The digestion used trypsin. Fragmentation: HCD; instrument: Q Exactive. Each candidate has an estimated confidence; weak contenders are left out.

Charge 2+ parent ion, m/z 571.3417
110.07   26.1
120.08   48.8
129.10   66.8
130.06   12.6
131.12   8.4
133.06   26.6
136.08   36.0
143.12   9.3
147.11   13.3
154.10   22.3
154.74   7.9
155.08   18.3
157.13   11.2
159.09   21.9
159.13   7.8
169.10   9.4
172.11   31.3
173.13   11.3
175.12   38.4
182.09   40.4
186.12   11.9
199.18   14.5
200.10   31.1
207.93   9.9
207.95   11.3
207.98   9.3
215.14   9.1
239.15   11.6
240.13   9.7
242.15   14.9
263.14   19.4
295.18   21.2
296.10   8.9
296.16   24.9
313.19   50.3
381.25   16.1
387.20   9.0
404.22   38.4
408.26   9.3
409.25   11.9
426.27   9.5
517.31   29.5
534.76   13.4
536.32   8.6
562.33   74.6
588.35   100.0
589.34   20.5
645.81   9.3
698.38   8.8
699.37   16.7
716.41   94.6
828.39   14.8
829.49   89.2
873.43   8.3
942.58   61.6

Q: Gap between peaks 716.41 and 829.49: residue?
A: The interval measures 113.08 and matches leucine or isoleucine (L/I), residue mass 113.08.

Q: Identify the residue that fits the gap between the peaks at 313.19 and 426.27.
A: The gap comes to 113.08. The residue that fits is leucine or isoleucine (L/I), residue mass 113.08.

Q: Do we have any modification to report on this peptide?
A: No, there is none to report.

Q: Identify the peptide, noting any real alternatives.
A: {"QALLQAITQR": 0.99}

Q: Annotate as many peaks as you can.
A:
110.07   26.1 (unassigned)
120.08   48.8 (unassigned)
129.10   66.8 (unassigned)
130.06   12.6 (unassigned)
131.12   8.4 (unassigned)
133.06   26.6 (unassigned)
136.08   36.0 (unassigned)
143.12   9.3 (unassigned)
147.11   13.3 (unassigned)
154.10   22.3 (unassigned)
154.74   7.9 (unassigned)
155.08   18.3 (unassigned)
157.13   11.2 (unassigned)
159.09   21.9 (unassigned)
159.13   7.8 (unassigned)
169.10   9.4 (unassigned)
172.11   31.3 (a2)
173.13   11.3 (unassigned)
175.12   38.4 (y1)
182.09   40.4 (b2-H2O)
186.12   11.9 (unassigned)
199.18   14.5 (unassigned)
200.10   31.1 (b2)
207.93   9.9 (unassigned)
207.95   11.3 (unassigned)
207.98   9.3 (unassigned)
215.14   9.1 (int(IT))
239.15   11.6 (unassigned)
240.13   9.7 (unassigned)
242.15   14.9 (int(LQ))
263.14   19.4 (unassigned)
295.18   21.2 (b3-H2O)
296.10   8.9 (unassigned)
296.16   24.9 (b3-NH3)
313.19   50.3 (b3)
381.25   16.1 (unassigned)
387.20   9.0 (y3-NH3)
404.22   38.4 (y3)
408.26   9.3 (b4-H2O)
409.25   11.9 (b4-NH3)
426.27   9.5 (b4)
517.31   29.5 (y4)
534.76   13.4 (unassigned)
536.32   8.6 (b5-H2O)
562.33   74.6 (p-H2O²⁺)
588.35   100.0 (y5)
589.34   20.5 (unassigned)
645.81   9.3 (unassigned)
698.38   8.8 (unassigned)
699.37   16.7 (y6-NH3)
716.41   94.6 (y6)
828.39   14.8 (unassigned)
829.49   89.2 (y7)
873.43   8.3 (unassigned)
942.58   61.6 (y8)

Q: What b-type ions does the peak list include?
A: b2, b3 and b4.

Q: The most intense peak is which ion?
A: The ion at m/z 588.35 is y5, corresponding to the last 5 residues (AITQR), charge 1+.

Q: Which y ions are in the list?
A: y1, y3, y4, y5, y6, y7 and y8.

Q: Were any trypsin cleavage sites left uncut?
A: No missed cleavages.